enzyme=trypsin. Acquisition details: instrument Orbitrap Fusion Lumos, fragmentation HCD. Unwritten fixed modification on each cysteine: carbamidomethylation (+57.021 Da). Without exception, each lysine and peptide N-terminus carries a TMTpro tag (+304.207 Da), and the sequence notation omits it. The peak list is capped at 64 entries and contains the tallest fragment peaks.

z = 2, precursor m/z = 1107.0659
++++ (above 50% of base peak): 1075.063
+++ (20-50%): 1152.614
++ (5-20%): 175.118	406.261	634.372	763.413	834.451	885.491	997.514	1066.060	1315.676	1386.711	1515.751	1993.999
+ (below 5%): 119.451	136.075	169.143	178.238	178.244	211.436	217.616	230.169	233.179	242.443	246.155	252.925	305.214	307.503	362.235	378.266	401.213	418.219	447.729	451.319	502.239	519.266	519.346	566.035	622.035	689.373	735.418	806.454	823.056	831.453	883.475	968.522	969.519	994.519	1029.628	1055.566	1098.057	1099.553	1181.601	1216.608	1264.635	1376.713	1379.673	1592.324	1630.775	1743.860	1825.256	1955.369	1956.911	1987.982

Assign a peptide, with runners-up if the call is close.
1) TIDEAYPSM[Oxidation]PVGITGWR: 0.99

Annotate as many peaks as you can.
136.075 Y immonium; 175.118 y(1); 305.214 intact tag; 378.266 a(1); 406.261 b(1); 418.219 y(3); 502.239 y(4)-NH3; 519.266 y(4); 519.346 b(2); 634.372 b(3); 689.373 y(6); 735.418 a(4); 763.413 b(4); 806.454 a(5); 834.451 b(5); 885.491 y(8); 969.519 a(6); 997.514 b(6); 1055.566 y(10)-CH4SO; 1075.063 prec-CH4SO++; 1098.057 prec-H2O++; 1152.614 y(11)-CH4SO; 1181.601 b(8); 1216.608 y(11); 1264.635 b(9)-CH4SO; 1315.676 y(12)-CH4SO; 1379.673 y(12); 1386.711 y(13)-CH4SO; 1515.751 y(14)-CH4SO; 1630.775 y(15)-CH4SO; 1743.860 y(16)-CH4SO

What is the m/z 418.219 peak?
At m/z 418.219: y(3), corresponding to the last 3 residues (GWR), charge 1+.

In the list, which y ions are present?
y1, y3, y4, y6, y8, y11 and y12.

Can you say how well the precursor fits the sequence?
That is an error of +0.6 ppm, since the calculated m/z is 1107.0652.

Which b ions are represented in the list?
b1, b2, b3, b4, b5, b6 and b8.